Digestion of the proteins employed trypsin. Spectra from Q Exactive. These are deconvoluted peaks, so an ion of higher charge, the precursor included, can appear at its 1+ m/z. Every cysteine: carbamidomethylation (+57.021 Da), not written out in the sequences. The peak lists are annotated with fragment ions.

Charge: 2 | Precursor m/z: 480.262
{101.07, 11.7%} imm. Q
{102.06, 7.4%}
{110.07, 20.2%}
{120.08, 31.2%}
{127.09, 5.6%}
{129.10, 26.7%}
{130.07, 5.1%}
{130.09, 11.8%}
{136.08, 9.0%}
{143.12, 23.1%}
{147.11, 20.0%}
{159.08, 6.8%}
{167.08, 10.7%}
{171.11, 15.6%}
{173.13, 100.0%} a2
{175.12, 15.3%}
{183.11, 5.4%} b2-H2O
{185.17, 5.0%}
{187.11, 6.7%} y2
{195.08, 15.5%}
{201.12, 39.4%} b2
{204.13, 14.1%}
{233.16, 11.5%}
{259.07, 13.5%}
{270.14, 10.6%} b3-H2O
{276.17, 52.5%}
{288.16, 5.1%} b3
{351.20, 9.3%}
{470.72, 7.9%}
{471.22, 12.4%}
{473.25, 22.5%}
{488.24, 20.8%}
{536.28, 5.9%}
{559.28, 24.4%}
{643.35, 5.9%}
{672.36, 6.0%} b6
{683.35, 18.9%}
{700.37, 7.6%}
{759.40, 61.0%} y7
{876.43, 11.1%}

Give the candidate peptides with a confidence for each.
{"LSSQKQTAP": "95%"}

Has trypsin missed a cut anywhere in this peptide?
missed=1; after K5.

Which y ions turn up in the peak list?
y2 and y7.

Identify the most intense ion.
Peak m/z 173.13 -> a2: the first 2 residues (LS), charge 1+, minus CO.

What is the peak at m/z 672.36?
The signal at m/z 672.36 is annotated b6: the first 6 residues (LSSQKQ), charge 1+.